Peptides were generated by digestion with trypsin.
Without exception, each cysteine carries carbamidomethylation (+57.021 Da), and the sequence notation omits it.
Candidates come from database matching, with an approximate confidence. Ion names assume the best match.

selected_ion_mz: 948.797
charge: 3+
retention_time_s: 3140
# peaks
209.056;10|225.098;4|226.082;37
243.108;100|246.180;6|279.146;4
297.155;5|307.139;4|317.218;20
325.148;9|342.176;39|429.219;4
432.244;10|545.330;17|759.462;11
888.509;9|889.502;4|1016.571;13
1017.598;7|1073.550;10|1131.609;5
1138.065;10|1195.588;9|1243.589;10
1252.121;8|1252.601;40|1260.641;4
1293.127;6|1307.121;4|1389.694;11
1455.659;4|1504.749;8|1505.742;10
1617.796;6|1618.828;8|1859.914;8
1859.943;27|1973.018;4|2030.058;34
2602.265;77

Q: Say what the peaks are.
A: y2 246.180 | y3 317.218 | y4 432.244 | y5 545.330 | y7 759.462 | y8 888.509 | y10 1131.609 | y12 1389.694 | y13 1504.749 | y14 1617.796 | y17 1859.943 | y18 1973.018 | y19 2030.058 | y23++ 1252.121 | y24 2602.265 | b2 243.108 | b3 342.176 | b14 1455.659 | y23-NH3++ 1243.589 | y24-NH3++ 1293.127 | b2-H2O 225.098 | b2-NH3 226.082 | b3-NH3 325.148 | y13 isotope 1505.742

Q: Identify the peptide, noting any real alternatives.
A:
1) NQVNDEDGLGGKIDEEDKETILDAVK, very high, 99%

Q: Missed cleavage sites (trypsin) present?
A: 2 missed, following K12 and K18.

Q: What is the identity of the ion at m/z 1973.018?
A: The ion observed at m/z 1973.018 is y18. It represents the last 18 residues (LGGKIDEEDKETILDAVK), charge 1+.

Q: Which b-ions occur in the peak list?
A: b2, b3 and b14.